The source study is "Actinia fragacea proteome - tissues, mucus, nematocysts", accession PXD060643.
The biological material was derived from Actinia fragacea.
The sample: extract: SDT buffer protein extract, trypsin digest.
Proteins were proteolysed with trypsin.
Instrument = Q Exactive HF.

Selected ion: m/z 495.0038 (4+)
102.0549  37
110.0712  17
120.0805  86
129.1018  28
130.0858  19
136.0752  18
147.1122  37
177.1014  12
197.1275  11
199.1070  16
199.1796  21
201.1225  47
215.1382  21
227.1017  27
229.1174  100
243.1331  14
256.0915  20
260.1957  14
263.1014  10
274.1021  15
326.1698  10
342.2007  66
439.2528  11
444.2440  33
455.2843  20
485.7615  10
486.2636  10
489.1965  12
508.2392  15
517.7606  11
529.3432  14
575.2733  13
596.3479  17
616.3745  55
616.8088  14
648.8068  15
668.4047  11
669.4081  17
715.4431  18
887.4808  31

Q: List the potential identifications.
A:
  VEIIPEFDM[+15.9949]PGHGHAAIK	firm, 99%

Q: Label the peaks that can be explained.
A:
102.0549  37 [E immonium]
110.0712  17 [H immonium]
120.0805  86 [F immonium]
129.1018  28 [y1-H2O]
130.0858  19 [y1-NH3]
136.0752  18 [unknown]
147.1122  37 [y1]
177.1014  12 [unknown]
197.1275  11 [unknown]
199.1070  16 [internal PE-CO]
199.1796  21 [unknown]
201.1225  47 [a2]
215.1382  21 [internal EI-CO]
227.1017  27 [internal PE]
229.1174  100 [b2]
243.1331  14 [internal EI]
256.0915  20 [unknown]
260.1957  14 [y2]
263.1014  10 [internal FD]
274.1021  15 [unknown]
326.1698  10 [unknown]
342.2007  66 [b3]
439.2528  11 [unknown]
444.2440  33 [y9++]
455.2843  20 [b4]
485.7615  10 [y10-CH4SO++]
486.2636  10 [y10-CH4SO++ 13C]
489.1965  12 [internal PEFD]
508.2392  15 [y14+++]
517.7606  11 [y10++]
529.3432  14 [unknown]
575.2733  13 [y11++]
596.3479  17 [y6]
616.3745  55 [unknown]
616.8088  14 [y12-CH4SO++]
648.8068  15 [y12++]
668.4047  11 [unknown]
669.4081  17 [unknown]
715.4431  18 [unknown]
887.4808  31 [y9]

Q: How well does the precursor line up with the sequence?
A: Theoretical m/z = 495.0029, thus error = +1.8 ppm.

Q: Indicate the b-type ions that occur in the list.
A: b2, b3 and b4.

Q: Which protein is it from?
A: beta-N-acetylhexosaminidase (LOC116300351, A0A6P8IF06, Actinia tenebrosa), residues 440 to 457.